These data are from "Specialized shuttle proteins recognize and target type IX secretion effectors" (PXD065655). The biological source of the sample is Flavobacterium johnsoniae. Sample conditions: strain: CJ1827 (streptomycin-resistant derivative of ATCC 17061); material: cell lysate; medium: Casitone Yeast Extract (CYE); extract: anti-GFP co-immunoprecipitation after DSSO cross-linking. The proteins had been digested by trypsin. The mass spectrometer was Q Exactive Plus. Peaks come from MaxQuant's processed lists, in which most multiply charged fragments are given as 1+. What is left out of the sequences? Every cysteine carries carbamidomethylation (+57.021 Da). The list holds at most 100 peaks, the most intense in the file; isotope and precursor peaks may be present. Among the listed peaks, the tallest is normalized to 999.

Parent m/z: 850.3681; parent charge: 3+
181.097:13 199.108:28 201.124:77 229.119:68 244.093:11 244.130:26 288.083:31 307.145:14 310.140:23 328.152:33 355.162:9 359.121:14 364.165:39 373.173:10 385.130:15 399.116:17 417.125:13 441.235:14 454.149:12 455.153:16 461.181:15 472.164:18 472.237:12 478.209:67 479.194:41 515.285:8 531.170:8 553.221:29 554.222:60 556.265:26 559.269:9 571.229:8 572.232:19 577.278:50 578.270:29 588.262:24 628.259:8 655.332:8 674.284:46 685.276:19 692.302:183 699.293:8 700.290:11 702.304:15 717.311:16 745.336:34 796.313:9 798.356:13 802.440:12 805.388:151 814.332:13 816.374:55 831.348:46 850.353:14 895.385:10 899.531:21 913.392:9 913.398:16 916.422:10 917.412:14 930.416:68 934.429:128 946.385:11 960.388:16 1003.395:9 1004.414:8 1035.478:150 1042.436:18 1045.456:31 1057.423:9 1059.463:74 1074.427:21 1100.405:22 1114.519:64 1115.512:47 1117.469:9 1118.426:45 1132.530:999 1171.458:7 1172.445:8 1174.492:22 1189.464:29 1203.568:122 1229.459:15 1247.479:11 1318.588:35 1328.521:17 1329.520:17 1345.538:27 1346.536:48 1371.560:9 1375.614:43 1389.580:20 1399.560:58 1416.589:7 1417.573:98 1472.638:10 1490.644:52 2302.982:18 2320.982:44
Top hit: VEDKSDAANEN[+0.9840]GDAPTEIDVNGCK
Posterior probability: 99%
Modifications: deamidation on N11 | Chemical formula: C101H161N29O46S | Precursor mass error: -1.8 ppm | Matched intensity: 79% | Backbone bonds with an ion: 19 of 23 | Order not fixed by the main ion series: V1-E2, D3-K4, D6-A7, C23-K24
Peak annotations:
181.10  int(PT-H2O)
199.11  int(PT)
201.12  a2
229.12  b2
244.09  int(NE)
244.13  int(DK)
288.08  int(N[+0.9840]GD)
307.15  y2
310.14  int(PTE-H2O)
328.15  int(PTE)
359.12  int(NEN[+0.9840])
364.17  y3
373.17  b7²⁺
417.13  int(EN[+0.9840]GD)
441.24  int(PTEI)
461.18  y4-NH3
472.24  b4
478.21  y4
556.27  int(PTEID)
559.27  b5
577.28  y5
655.33  int(PTEIDV)
692.30  y6
700.29  b14-H2O²⁺
745.34  b7
798.36  b8-H2O
805.39  y7
816.37  b8
913.40  b9-NH3
916.42  y8-H2O
917.41  y8-NH3
930.42  b9
934.43  y8
1035.48  y9
1042.44  b10-NH3
1059.46  b10
1114.52  y10-H2O
1115.51  y10-H2O M+1
1132.53  y10
1174.49  b11
1203.57  y11
1318.59  y12
1328.52  b13-H2O
1329.52  b13-NH3
1346.54  b13
1375.61  y13
1389.58  a14
1399.56  b14-H2O
1417.57  b14
1472.64  y14-H2O
1490.64  y14
2302.98  y22-H2O
2320.98  y22